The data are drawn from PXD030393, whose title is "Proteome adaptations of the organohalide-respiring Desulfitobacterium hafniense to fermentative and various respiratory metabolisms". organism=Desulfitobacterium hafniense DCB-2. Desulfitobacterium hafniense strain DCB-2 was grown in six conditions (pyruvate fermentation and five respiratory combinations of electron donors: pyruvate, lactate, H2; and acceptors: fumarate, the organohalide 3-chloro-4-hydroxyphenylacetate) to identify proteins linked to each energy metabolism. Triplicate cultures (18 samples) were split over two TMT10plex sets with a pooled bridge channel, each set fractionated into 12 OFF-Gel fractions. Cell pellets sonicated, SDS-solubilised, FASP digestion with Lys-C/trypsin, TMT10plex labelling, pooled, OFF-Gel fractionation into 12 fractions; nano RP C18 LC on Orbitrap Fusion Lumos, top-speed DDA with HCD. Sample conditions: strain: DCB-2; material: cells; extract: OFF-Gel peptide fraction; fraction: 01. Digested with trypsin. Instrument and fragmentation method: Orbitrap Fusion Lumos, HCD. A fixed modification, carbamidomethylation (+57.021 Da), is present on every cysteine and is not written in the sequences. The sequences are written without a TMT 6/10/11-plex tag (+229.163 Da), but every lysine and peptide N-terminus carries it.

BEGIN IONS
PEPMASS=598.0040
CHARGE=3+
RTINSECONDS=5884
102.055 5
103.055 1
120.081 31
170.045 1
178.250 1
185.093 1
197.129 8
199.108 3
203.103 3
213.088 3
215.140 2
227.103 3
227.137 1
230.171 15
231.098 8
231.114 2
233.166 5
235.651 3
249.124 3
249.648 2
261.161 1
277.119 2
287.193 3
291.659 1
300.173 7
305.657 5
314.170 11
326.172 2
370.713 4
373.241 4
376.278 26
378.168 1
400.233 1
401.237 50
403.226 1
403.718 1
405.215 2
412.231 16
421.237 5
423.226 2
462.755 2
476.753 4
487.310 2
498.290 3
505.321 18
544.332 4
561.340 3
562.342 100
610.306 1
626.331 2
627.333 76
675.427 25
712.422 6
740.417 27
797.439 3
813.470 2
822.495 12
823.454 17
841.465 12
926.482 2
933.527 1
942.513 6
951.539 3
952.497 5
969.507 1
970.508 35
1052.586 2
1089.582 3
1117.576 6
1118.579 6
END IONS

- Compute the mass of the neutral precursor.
  The value is 1790.990 Da, the product of (m/z − 1.00728) and 3.

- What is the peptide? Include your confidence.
  GNPELTEFLGEK [confident, 99%]

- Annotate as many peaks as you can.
  - Imm-E, 102.055
- Imm-F, 120.081
- internal LT-H2O, 197.129
- internal PE-CO, 199.108
- internal TE-CO, 203.103
- internal TE-H2O, 213.088
- internal LT, 215.140
- internal PE, 227.103
- whole tag, 230.171
- internal TE, 231.098
- internal FL-CO, 233.166
- internal EF-CO, 249.124
- internal FL, 261.161
- internal EF, 277.119
- b1, 287.193
- a2, 373.241
- y1, 376.278
- internal TEF, 378.168
- b2, 401.237
- y2-H2O, 487.310
- b3, 498.290
- y2, 505.321
- y3-H2O, 544.332
- y3, 562.342
- b4-NH3, 610.306
- b4, 627.333
- y4, 675.427
- a5, 712.422
- b5, 740.417
- a6, 813.470
- y5, 822.495
- b6-H2O, 823.454
- b6, 841.465
- y6-H2O, 933.527
- a7, 942.513
- y6, 951.539
- b7-H2O, 952.497
- b7, 970.508
- y7, 1052.586
- a8, 1089.582
- b8, 1117.576
- b8 13C, 1118.579

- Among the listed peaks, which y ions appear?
  y1, y2, y3, y4, y5, y6 and y7.

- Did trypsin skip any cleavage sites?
  No site was missed.

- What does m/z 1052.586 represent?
  That's y7 at m/z 1052.586, in other words the last 7 residues (TEFLGEK), charge 1+.

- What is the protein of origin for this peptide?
  Orn/Lys/Arg decarboxylase major region (Dhaf_0181, B8FZG6), residues 36 to 47.